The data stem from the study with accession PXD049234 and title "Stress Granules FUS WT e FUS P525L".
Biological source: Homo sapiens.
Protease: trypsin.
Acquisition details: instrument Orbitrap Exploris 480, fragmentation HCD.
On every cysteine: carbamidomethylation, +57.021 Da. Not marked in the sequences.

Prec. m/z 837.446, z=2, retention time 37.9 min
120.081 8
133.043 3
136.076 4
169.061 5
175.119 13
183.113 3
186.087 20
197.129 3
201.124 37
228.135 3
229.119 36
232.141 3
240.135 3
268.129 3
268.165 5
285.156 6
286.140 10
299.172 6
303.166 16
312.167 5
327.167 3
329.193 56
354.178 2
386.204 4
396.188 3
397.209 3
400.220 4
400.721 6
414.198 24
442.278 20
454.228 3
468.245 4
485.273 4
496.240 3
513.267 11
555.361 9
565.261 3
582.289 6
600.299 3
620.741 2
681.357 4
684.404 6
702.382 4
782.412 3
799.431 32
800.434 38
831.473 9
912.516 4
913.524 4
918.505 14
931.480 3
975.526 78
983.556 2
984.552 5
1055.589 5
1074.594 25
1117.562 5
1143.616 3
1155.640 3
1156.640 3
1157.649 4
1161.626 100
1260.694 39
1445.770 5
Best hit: DLGQVSVGSFEILPGR (0.99)
Elemental formula: C74H120N20O24; Monoisotopic mass: 1672.8784 Da; Explained intensity: 74%; Bonds covered: 14 of 15; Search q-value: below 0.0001; Stretches of unproven order: D1-L2
Labelled peaks:
y11: 1161.626
y9: 975.526
y3: 329.193
y12: 1260.694
a2: 201.124
b2: 229.119
y10: 1074.594
b4: 414.198
y4: 442.278
y8: 918.505
y1: 175.119
b5: 513.267
b3: 286.140
y5: 555.361
y7: 831.473
Imm-F: 120.081
b6-H2O: 582.289
LGQ internal: 299.172
y6: 684.404
GQV internal: 285.156
LPG internal: 268.165
y14: 1445.770
y3-NH3: 312.167
b7-H2O: 681.357
a5: 485.273
a4: 386.204
b5-NH3: 496.240
b4-H2O: 396.188
b3-H2O: 268.129
y11-H2O: 1143.616
y2: 232.141
QV internal: 228.135
b6: 600.299
Probably mixed in: ANCSDNEFTQALTAAIPPESLTR, charge 3, m/z 836.07; its peaks: b2 186.087, y6 702.382, y7 799.431, y8 912.516, y9 983.556, y11 1155.640